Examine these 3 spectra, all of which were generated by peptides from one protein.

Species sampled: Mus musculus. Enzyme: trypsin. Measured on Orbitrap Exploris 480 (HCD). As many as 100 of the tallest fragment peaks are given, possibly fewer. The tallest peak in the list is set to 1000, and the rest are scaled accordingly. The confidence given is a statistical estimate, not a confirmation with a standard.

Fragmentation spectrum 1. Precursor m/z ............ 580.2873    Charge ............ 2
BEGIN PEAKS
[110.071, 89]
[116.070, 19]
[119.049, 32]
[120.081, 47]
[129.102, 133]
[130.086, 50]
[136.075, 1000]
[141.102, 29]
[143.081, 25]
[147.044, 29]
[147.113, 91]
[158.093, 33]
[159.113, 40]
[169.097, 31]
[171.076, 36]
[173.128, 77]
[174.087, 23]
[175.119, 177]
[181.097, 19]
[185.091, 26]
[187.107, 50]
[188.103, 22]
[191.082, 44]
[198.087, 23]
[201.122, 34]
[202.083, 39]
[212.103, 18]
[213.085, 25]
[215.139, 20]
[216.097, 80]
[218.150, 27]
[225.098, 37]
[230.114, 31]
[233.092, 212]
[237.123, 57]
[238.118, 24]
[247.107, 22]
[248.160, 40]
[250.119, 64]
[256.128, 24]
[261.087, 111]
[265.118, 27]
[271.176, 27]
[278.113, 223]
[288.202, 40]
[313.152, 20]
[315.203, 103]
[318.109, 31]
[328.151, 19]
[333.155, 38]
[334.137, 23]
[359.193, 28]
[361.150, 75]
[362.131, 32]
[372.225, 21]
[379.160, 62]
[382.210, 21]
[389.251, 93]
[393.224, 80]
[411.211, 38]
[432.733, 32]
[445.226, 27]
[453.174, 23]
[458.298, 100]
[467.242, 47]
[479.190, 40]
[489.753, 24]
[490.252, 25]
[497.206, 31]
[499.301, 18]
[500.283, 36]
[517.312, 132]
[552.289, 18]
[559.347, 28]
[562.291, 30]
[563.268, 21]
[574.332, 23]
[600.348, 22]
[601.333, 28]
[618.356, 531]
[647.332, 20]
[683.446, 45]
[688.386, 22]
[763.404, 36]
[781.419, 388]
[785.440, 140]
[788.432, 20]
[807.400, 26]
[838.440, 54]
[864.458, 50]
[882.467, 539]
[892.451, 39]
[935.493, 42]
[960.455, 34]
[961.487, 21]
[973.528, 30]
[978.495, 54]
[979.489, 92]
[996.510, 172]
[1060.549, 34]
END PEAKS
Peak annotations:
Y immonium	136.075
y(1)-NH3	158.093
y(1)	175.119
internal NT-CO	188.103
internal NT-H2O	198.087
internal TQ-H2O	212.103
internal TL	215.139
internal NT	216.097
internal TQ	230.114
internal TY-CO	237.123
internal TY-H2O	247.107
a(2)	250.119
b(2)-NH3	261.087
internal TY	265.118
y(2)-NH3	271.176
b(2)	278.113
y(2)	288.202
b(3)-H2O	361.150
b(3)-NH3	362.131
y(3)-NH3	372.225
b(3)	379.160
y(6)-H2O 2+	382.210
y(3)	389.251
y(7)-H2O 2+	432.733
y(8)-H2O 2+	489.753
y(8)-H2O 2+ isotope	490.252
y(4)-H2O	499.301
y(4)-NH3	500.283
y(4)	517.312
y(5)-H2O	600.348
y(5)-NH3	601.333
y(5)	618.356
y(6)-H2O	763.404
y(6)	781.419
y(7)-H2O	864.458
y(7)	882.467
y(8)-H2O	978.495
y(8)-NH3	979.489
y(8)	996.510
Candidate sequences:
  YNTYTQTLR (almost certain, 99%)

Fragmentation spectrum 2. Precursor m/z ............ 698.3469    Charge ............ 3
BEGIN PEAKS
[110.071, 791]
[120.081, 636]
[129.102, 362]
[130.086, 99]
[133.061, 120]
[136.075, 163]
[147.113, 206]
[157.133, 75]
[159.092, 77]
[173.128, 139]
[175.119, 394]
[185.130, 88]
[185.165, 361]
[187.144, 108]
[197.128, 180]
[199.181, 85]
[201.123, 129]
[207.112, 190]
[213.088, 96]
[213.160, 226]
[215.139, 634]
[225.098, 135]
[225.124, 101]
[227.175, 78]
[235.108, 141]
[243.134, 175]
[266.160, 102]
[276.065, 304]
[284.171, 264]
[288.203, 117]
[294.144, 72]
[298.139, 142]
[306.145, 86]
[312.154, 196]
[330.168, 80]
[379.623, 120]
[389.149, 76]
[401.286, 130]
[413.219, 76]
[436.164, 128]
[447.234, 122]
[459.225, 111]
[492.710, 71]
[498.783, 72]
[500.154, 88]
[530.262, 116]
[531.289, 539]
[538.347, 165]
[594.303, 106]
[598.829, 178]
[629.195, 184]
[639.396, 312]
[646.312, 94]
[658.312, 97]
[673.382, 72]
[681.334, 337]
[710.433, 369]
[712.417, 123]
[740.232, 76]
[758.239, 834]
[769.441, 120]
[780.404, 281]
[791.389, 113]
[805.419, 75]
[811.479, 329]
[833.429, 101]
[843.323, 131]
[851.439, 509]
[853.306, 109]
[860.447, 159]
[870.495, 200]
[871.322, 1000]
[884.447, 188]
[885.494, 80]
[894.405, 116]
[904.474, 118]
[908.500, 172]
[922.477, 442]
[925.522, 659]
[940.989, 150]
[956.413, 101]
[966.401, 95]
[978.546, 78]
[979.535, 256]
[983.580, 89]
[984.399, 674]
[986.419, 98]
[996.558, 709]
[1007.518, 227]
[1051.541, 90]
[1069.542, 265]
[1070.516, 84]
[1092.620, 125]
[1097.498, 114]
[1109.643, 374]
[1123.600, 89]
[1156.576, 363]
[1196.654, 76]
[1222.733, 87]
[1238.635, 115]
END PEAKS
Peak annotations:
H immonium	110.071
internal LA-CO	157.133
y(1)	175.119
internal LA	185.130
internal LL-CO	199.181
internal EL-CO	215.139
b(2)	225.098
internal EL-H2O	225.124
internal LL	227.175
internal EL	243.134
y(2)	288.203
b(6) 2+	379.623
y(3)	401.286
b(7) 2+	436.164
b(8) 2+	492.710
y(9) 2+	498.783
b(4)	500.154
y(4)	538.347
b(5)	629.195
y(5)	639.396
y(6)	710.433
b(6)-H2O	740.232
b(6)	758.239
y(7)	811.479
b(7)-H2O	853.306
b(7)	871.322
y(8)-NH3	908.500
y(8)	925.522
a(8)	956.413
b(8)-H2O	966.401
y(9)-H2O	978.546
y(9)-NH3	979.535
b(8)	984.399
y(9)	996.558
y(10)-NH3	1092.620
b(9)	1097.498
y(10)	1109.643
y(11)	1222.733
Candidate sequences:
  HSDC(cam)EELLLANTATHIIR (highly likely, 90%)
Probably co-isolated: DC(cam)IFTIDPSTAR, charge 2, m/z 698.33; its peaks: b(2) 276.065, b(3) 389.149, y(5) 531.289, y(6) 646.312, y(8) 860.447, y(9) 1007.518

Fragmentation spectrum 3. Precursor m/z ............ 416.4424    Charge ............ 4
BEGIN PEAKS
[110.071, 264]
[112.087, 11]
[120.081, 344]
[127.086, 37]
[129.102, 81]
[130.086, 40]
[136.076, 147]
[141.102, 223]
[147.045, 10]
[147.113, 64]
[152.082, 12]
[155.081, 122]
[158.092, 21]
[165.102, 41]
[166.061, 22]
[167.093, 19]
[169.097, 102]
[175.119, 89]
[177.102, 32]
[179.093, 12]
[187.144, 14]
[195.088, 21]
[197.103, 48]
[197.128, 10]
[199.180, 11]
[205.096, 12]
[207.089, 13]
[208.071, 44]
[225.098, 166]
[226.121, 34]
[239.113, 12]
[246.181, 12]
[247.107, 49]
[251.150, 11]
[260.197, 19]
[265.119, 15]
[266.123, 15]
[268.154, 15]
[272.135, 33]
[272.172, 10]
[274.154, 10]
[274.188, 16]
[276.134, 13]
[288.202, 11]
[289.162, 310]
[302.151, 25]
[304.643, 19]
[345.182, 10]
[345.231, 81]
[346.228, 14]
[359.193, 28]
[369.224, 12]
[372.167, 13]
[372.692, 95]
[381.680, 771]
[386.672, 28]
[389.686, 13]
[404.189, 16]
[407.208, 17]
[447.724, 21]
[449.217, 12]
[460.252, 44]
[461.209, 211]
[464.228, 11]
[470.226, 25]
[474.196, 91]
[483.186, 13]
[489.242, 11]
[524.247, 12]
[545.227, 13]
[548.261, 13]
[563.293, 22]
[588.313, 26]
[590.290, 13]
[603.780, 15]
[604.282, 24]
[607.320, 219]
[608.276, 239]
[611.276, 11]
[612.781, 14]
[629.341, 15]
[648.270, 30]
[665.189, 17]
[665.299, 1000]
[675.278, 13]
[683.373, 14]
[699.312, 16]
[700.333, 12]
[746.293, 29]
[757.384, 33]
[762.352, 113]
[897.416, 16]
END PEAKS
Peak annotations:
H immonium	110.071
F immonium	120.081
y(1)-H2O	129.102
y(1)-NH3	130.086
Y immonium	136.076
y(1)	147.113
y(2)	260.197
b(2)	276.134
y(8) 2+	447.724
y(10) 2+	548.261
y(11)-H2O 2+	603.780
y(11) 2+	612.781
y(7)	757.384
Candidate sequences:
  FQYENSHGSSEHIK (almost certain, 99%)
Probably co-isolated: APGFGDNR, charge 2, m/z 417.20; its peaks: b(2) 169.097, y(1) 175.119, y(2) 289.162, y(3) 404.189, y(4) 461.209, y(5) 608.276, y(6) 665.299, y(7) 762.352

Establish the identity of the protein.
Rho GTPase-activating protein 28 (Arhgap28, Q8BN58).

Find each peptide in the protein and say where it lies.
YNTYTQTLR (158-166), HSDCEELLLANTATHIIR (554-571), FQYENSHGSSEHIK (676-689).

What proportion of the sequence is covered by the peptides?
6% of the sequence (41 out of 729 residues).